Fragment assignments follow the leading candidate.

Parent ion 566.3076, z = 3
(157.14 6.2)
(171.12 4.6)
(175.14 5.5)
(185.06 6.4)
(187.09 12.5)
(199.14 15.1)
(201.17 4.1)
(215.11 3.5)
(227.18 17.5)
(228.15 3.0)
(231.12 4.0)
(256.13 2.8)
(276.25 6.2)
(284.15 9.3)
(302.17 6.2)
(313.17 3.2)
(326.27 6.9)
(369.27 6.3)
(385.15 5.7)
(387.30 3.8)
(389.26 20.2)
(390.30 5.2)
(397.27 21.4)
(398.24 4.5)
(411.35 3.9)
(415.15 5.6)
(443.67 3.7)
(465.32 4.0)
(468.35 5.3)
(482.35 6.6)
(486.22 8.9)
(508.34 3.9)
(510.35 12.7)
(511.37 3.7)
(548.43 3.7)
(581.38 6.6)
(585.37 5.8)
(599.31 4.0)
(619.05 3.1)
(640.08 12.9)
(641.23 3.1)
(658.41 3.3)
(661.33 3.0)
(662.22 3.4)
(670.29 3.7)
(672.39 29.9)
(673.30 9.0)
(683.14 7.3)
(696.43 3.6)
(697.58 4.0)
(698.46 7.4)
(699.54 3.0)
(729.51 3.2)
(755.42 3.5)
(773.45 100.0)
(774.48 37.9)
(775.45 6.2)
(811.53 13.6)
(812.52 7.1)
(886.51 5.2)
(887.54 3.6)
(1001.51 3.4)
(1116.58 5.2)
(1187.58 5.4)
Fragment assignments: y1+ 175.14, y2+ 276.25, y3+ 389.26, y4+ 486.22, y6+ 672.39, y7+ 773.45, y8+ 886.51, y8++ 443.67, y9+ 1001.51, y10+ 1116.58, y11+ 1187.58, b2+ 227.18, b3+ 326.27, b4+ 397.27, b5+ 510.35, b6+ 581.38, b7+ 696.43, b8+ 811.53, y1-H2O+ 157.14, y4-H2O+ 468.35, y7-H2O+ 755.42, a2+ 199.14, a4+ 369.27, a5+ 482.35, y3+ iso1 390.30, b4+ iso1 398.24, b5+ iso1 511.37, y6+ iso1 673.30, y7+ iso1 774.48, b8+ iso1 812.52, y8+ iso1 887.54
Match: ILVAIADDITDAD[Dehydrated]LTR, fair, 80%; or ILVAIADDITD[Dehydrated]ADLTR, speculative, 10%
Too few site-determining ions to place the modification firmly.
Taxon: Ruminiclostridium cellulolyticum
Observed mass: 1695.901 Da

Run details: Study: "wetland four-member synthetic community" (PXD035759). Sample details: organism: Ruminiclostridium cellulolyticum + Desulfovibrio vulgaris + Methanospirillum hungatei + Methanosaeta concilii; strain: H10 + Hildenborough + JF-1 + GP6; material: cells (quad-culture cell pellet); medium: modified VM medium with 10 g/L cellulose. The protease used was trypsin. Instrument used: LTQ Orbitrap Elite. Fragmentation used: HCD. Fragments were measured at unit resolution, so match them within 0.5 m/z.